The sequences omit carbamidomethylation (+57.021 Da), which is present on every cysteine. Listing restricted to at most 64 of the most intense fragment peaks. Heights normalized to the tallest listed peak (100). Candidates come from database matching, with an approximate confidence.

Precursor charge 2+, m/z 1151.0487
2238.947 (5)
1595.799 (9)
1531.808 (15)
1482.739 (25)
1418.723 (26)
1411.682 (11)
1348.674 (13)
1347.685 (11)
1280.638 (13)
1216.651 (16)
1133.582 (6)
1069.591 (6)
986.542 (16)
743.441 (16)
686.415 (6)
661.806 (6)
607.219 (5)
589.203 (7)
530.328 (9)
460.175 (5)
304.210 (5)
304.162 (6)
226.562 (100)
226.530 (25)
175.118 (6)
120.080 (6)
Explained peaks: 175.118 is y1, 304.162 is y2, 530.328 is y4, 686.415 is y6, 743.441 is y7, 986.542 is y9, 1133.582 is y10, 1280.638 is y11, 1411.682 is y12, 1482.739 is y13, 1595.799 is y14, 607.219 is b6, 1216.651 is y11-64, 1347.685 is y12-64, 1418.723 is y13-64, 1531.808 is y14-64, 589.203 is b6-18, 120.080 is immonium F
Interpretation: ETSSSDVIAMFM[+15.9949]GWGGVLIER
How sure: high
Next best: n/a
PTMs: oxidation on M12
Elemental formula: C100H157N25O33S2
Intensity explained: 56%
Backbone bonds with an ion: 12 of 20
Precursor neutral mass: 2300.083 Da
Residues the ladder does not order: E1-D6, G13-W14, G16-V17

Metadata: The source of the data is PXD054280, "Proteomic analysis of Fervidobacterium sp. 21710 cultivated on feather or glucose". Conditions of this sample: organism: Fervidobacterium sp; strain: DSM 21710; genome: CP126500. Proteins were digested with trypsin. Spectrometer: Orbitrap Exploris 480.